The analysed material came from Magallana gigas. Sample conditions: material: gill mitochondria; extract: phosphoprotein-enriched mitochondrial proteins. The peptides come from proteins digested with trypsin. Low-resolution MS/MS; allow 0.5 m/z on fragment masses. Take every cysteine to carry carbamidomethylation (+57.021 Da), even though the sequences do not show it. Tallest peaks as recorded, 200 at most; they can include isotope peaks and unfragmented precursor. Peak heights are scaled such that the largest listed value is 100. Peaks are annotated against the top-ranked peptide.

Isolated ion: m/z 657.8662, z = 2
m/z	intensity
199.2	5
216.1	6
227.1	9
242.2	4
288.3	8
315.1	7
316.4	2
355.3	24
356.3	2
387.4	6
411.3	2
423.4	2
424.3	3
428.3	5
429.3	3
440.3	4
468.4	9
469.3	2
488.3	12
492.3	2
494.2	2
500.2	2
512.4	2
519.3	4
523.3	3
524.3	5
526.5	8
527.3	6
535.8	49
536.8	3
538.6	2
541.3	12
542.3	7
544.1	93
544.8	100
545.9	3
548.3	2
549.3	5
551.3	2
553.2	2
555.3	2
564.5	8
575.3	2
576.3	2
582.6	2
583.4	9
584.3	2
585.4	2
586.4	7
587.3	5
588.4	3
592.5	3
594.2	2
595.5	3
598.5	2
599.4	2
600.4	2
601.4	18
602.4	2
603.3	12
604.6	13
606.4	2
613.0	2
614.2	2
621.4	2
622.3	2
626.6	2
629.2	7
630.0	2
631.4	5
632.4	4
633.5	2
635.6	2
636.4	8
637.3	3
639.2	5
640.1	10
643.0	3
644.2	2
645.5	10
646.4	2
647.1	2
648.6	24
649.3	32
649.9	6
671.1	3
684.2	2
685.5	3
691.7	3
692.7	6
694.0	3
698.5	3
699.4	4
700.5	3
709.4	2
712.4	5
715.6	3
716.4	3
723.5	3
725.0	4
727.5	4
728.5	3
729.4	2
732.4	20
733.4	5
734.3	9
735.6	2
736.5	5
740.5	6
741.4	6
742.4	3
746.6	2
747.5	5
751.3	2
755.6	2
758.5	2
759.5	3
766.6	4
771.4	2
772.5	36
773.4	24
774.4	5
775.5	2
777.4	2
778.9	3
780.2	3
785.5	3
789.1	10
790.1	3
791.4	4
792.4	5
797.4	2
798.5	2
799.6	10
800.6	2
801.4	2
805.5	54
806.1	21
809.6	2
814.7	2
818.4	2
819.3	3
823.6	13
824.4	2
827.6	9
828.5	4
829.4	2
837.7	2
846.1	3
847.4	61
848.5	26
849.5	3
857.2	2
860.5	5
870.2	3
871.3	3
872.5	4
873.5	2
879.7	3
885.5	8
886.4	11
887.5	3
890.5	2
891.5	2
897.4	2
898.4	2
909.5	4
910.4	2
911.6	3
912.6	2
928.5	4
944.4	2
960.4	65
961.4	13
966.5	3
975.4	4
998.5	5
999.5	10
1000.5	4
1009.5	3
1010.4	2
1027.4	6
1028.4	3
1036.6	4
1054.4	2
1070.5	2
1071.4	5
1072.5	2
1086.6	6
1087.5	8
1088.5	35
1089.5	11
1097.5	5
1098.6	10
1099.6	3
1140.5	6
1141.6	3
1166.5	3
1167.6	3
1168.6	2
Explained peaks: 288.3 [y(2) +LR]; 488.3 [y(4) +TV]; 603.3 [y(5) +D]; 732.4 [y(6) +E]; 847.4 [y(7) +D]; 960.4 [y(8) +L]; 1088.5 [y(9) +Q]; 544.8 [y(9)++]; 601.4 [y(10)++ +L]; 227.1 [b(2) +IL]; 355.3 [b(3) +Q]; 468.4 [b(4) +L]; 583.4 [b(5) +D]; 712.4 [b(6) +E]; 928.5 [b(8) +DT]; 1027.4 [b(9) +V]; 1140.5 [b(10) +L]; 535.8 [y(9)-H2O++]; 1009.5 [b(9)-H2O]; 199.2 [a(2)]; 440.3 [a(4)]; 999.5 [a(9)]; 649.3 [parent-H2O++]; 356.3 [b(3) 13C]; 469.3 [b(4) 13C]; 584.3 [b(5) 13C]; 733.4 [y(6) 13C]; 848.5 [y(7) 13C]; 961.4 [y(8) 13C]; 1028.4 [b(9) 13C]; 1089.5 [y(9) 13C]; 1141.6 [b(10) 13C]
Leading candidate: ILQLDEDTVLR, 0.99
Monoisotopic mass: 1313.7191 Da
Intensity explained: 40%
Measured neutral mass: 1313.718 Da